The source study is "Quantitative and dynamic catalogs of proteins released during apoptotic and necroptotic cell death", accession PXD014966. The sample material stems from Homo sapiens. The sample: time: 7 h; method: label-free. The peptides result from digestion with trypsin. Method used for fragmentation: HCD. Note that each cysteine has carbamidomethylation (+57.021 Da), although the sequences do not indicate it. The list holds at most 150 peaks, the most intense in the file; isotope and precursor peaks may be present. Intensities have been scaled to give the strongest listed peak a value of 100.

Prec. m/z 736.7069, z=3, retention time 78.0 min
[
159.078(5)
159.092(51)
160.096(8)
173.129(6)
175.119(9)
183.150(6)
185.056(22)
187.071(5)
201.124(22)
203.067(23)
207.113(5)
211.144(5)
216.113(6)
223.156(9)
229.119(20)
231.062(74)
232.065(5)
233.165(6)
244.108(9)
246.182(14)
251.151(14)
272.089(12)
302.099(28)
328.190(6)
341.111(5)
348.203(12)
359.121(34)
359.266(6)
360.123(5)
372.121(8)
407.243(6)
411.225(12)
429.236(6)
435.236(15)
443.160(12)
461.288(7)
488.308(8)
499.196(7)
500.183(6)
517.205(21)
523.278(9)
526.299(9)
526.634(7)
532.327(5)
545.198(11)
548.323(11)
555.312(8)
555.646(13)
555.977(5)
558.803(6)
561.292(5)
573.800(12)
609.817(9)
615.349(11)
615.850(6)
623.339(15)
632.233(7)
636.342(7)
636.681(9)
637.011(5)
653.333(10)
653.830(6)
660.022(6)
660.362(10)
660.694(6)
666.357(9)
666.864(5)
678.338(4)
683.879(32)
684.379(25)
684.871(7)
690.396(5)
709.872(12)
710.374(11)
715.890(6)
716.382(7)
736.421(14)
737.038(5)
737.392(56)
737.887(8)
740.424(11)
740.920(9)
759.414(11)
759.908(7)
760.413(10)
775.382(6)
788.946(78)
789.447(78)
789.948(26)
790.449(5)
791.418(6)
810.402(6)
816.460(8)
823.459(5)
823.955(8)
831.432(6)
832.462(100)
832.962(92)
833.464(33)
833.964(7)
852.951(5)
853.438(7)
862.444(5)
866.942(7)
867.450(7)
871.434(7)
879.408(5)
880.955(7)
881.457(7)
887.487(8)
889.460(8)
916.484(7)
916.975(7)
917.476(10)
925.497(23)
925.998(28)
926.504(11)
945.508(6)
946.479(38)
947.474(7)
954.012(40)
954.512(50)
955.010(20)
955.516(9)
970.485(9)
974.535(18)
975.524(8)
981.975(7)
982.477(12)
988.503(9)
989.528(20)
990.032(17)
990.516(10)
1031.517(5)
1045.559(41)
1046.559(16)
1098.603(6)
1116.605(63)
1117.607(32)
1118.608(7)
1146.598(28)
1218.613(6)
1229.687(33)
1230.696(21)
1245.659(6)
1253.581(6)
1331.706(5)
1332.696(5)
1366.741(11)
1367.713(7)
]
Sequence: DDAGWSPLHIAASAGRDEIVK
Confidence in the match: 99%
Theoretical neutral mass: 2207.0971 Da; Precursor error: +0.8 ppm; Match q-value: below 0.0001; Protein: 26S proteasome non-ATPase regulatory subunit 10 (PSMD10, O75832); Protein positions: 70-90; Organism: Homo sapiens; Neutral mass: 2207.099 Da; Stretches of unproven order: G15-D17
Fragment assignments:
mz,ion
832.462,y16 2+
832.962,y16 2+ iso1
788.946,y15 2+
789.447,y15 2+ iso1
231.062,b2
1116.605,y11
159.092,immonium W
954.512,y18 2+ iso1
1045.559,y10
954.012,y18 2+
359.121,b4
1229.687,y12
833.464,y16 2+ iso2
683.879,y13 2+
1117.607,y11 iso1
925.998,y17 2+ iso1
302.099,b3
789.948,y15 2+ iso2
684.379,y13 2+ iso1
203.067,a2
925.497,y17 2+
1230.696,y12 iso1
517.205,a5
955.010,y18 2+ iso2
989.528,y19 2+
974.535,y9
990.032,y19 2+ iso1
1046.559,y10 iso1
435.236,internal SPLH
246.182,y2
251.151,internal LH
348.203,internal PLH
982.477,b19 2+ iso1
926.504,y17 2+ iso2
1366.741,y13
545.198,b5
740.424,y14 2+
615.349,y12 2+
660.362,y19 3+ iso1
740.920,y14 2+ iso1
223.156,internal LH-CO
955.516,y18 2+ iso3
244.108,internal GW
636.681,y18 3+ iso1
887.487,y8
816.460,y7
488.308,y4
823.955,y16-NH3 2+
160.096,immonium W iso1
461.288,internal PLHI
1118.608,y11 iso2
632.233,b6
833.964,y16 2+ iso3
981.975,b19 2+
636.342,y18 3+
660.022,y19 3+
558.803,y11 2+
359.266,y3
216.113,internal GW-CO
615.850,y12 2+ iso1
660.694,y19 3+ iso2
945.508,y18-NH3 2+
1098.603,y11-H2O
183.150,internal PL-CO
823.459,y16-H2O 2+
637.011,y18 3+ iso2
532.327,internal PLHIA
790.449,y15 2+ iso3
1031.517,b20 2+
159.078,internal AS
187.071,internal DA
341.111,b4-H2O
360.123,b4 iso1
232.065,b2 iso1
211.144,internal PL